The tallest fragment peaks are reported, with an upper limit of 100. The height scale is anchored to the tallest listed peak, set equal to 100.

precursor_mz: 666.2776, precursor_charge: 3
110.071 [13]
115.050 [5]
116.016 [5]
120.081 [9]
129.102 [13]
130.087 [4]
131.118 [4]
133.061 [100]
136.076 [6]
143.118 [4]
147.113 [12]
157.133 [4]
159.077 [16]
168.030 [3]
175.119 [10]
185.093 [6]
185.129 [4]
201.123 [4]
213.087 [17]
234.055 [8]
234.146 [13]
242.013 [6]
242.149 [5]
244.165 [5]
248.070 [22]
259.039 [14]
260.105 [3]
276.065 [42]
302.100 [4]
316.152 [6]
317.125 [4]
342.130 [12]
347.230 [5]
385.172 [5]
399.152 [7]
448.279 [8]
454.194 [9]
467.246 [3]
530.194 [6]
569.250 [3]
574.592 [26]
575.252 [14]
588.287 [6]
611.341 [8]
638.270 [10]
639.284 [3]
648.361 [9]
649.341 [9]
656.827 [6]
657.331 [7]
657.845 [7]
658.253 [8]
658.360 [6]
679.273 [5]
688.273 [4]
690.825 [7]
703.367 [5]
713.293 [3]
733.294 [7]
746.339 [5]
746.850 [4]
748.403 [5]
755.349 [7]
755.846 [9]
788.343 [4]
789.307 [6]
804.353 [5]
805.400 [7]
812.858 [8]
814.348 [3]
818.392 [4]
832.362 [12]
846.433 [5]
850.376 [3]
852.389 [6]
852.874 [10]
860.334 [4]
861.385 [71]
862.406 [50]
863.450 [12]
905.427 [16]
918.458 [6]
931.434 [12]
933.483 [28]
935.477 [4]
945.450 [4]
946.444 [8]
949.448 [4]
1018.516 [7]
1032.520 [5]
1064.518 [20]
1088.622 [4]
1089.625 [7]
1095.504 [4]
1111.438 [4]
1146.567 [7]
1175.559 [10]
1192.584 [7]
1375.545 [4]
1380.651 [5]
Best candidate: DC[Carbamidomethyl]PDEGMQMAGGHYTLSK - almost certain, 99%
PTMs: carbamidomethylation on C2; Chemical formula: C81H125N23O30S3; Precursor error: -0.8 ppm; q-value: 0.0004; Measured neutral mass: 1995.811 Da
Fragment matches: {"110.071": "immonium H", "129.102": "y1-18", "130.087": "y1-17", "136.076": "immonium Y", "147.113": "y1", "234.146": "y2", "248.070": "a2", "260.105": "internal MAG", "276.065": "b2", "302.100": "internal DEG", "342.130": "internal PDE", "347.230": "y3", "399.152": "internal PDEG", "448.279": "y4", "467.246": "y9^2", "530.194": "internal PDEGM", "574.592": "y16^3", "588.287": "y11-17^2", "611.341": "y5", "658.253": "internal PDEGMQ", "690.825": "y13^2", "746.339": "y14-18^2", "748.403": "y6", "755.349": "y14^2", "755.846": "y14^2 isotope", "804.353": "y15-17^2", "812.858": "y15^2", "852.389": "y16-18^2", "852.874": "y16-17^2", "861.385": "y16^2", "933.483": "y9", "1064.518": "y10", "1175.559": "y11-17", "1192.584": "y11", "1380.651": "y13"}

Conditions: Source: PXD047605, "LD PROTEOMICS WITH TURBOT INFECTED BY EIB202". Species of origin: Scophthalmus maximus. Recorded for this sample: material: liver lipid droplets; time: 48 hours post-injection; treatment: PBS injection (control). Proteins were cut into peptides with trypsin. Data were collected with HCD fragmentation on Q Exactive HF.